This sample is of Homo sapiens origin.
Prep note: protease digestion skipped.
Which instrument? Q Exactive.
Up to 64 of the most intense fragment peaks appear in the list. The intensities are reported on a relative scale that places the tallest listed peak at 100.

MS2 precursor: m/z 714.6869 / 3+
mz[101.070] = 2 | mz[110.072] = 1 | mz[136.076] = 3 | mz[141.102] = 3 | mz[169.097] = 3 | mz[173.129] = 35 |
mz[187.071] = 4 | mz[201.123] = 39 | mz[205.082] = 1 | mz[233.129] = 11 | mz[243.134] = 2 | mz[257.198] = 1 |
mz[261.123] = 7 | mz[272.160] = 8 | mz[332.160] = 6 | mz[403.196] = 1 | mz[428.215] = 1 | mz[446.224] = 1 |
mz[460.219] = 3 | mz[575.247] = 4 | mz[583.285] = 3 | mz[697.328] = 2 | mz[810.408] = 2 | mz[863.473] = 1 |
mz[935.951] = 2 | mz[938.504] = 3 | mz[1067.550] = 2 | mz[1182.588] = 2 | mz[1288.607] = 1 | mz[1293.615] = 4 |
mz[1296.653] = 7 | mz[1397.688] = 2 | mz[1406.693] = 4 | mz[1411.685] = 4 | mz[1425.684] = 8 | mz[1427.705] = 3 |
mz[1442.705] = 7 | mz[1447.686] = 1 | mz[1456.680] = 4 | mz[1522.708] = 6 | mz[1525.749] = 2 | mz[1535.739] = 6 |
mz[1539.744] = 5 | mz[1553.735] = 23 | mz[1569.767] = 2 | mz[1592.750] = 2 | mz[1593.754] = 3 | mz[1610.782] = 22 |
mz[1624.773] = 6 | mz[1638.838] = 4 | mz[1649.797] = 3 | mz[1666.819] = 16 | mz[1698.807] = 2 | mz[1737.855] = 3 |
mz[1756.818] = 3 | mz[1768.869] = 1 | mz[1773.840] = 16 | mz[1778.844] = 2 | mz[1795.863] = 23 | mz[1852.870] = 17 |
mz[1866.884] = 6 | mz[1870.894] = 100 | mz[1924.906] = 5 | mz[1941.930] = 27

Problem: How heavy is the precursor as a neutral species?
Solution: 2141.039 Da [(m/z − 1.00728) × 3].

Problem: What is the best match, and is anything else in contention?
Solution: SLAPYAQDTQEKLNHQLEG
How sure: almost certain

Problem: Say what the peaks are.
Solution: 1870.894 -> y(16), 201.123 -> b(2), 173.129 -> a(2), 1941.930 -> y(17), 1610.782 -> y(14), 1852.870 -> y(16)-H2O, 1773.840 -> y(15), 233.129 -> int(PY-CO), 272.160 -> b(3), 261.123 -> int(PY), 1296.653 -> y(11), 332.160 -> int(APY), 1522.708 -> y(13)-NH3, 1539.744 -> y(13), 1924.906 -> y(17)-NH3, 1411.685 -> y(12), 575.247 -> int(PYAQD), 187.071 -> y(2)-H2O, 938.504 -> y(8), 583.285 -> y(5), 136.076 -> imm(Y), 169.097 -> int(AP), 1427.705 -> b(13)-H2O, 141.102 -> int(AP-CO), 1756.818 -> y(15)-NH3, 1593.754 -> y(14)-NH3, 460.219 -> int(PYAQ), 697.328 -> y(6), 935.951 -> y(16)²⁺, 810.408 -> y(7), 101.070 -> imm(Q), 1067.550 -> y(9), 243.134 -> int(LE), 428.215 -> y(4)-H2O, 446.224 -> y(4), 110.072 -> imm(H), 205.082 -> y(2), 403.196 -> int(APYA)

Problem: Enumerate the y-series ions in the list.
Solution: y2, y4, y5, y6, y7, y8, y9, y11, y12, y13, y14, y15, y16 and y17.

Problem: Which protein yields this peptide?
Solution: Apolipoprotein A-IV (APOA4, P06727), residues 222 to 240.

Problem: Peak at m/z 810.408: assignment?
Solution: m/z 810.408 is assigned as y(7), that is, the last 7 residues (LNHQLEG), charge 1+.